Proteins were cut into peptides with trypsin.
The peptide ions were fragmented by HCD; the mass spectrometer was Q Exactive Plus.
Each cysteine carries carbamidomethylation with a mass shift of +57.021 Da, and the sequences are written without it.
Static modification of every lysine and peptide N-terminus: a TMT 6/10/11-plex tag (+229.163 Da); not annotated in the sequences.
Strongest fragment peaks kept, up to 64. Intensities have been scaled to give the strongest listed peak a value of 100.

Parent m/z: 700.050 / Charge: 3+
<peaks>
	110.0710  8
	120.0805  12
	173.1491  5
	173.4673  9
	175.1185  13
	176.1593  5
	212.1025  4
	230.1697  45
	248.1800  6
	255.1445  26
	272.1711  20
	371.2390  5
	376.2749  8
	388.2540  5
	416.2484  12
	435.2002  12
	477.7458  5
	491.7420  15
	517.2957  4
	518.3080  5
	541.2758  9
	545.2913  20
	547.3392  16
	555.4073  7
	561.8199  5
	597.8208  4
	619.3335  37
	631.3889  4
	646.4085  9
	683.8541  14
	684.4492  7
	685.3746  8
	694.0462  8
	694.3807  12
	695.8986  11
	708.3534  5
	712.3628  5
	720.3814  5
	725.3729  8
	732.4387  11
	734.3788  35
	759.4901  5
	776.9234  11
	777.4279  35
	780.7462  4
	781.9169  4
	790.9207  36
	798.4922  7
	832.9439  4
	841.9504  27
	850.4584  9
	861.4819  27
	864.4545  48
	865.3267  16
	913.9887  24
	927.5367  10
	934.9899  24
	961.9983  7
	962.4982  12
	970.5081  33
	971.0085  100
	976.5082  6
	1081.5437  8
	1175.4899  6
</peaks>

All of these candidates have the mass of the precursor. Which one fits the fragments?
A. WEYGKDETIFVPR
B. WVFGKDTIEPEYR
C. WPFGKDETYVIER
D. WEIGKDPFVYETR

Which one? A, WEYGKDETIFVPR.

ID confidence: 0.99
Explained peaks:
* 864.4545 = b10²⁺
* 230.1697 = tag ion
* 619.3335 = b6²⁺
* 790.9207 = b9²⁺
* 777.4279 = y11²⁺
* 734.3788 = b8²⁺
* 861.4819 = y7
* 841.9504 = y12²⁺
* 255.1445 = y2-NH3
* 913.9887 = b11²⁺
* 272.1711 = y2
* 545.2913 = b2
* 683.8541 = b7²⁺
* 175.1185 = y1
* 416.2484 = b1
* 120.0805 = immonium F
* 694.3807 = parent-NH3³⁺
* 732.4387 = y6
* 695.8986 = y10²⁺
* 694.0462 = parent-H2O³⁺
* 725.3729 = b8-H2O²⁺
* 976.5082 = y8
* 518.3080 = y4
* 708.3534 = b3
* 561.8199 = b5²⁺
* 371.2390 = y3
* 388.2540 = a1
* 832.9439 = y12-H2O²⁺
* 517.2957 = a2
* 631.3889 = y5
* 781.9169 = b9-H2O²⁺
Probably mixed in: DHADSNIVIM[Oxidation]LVGNK, charge 3, m/z 700.72; its peaks: y1 376.2749, y3 547.3392, y4 646.4085, y5 759.4901, b8 1081.5437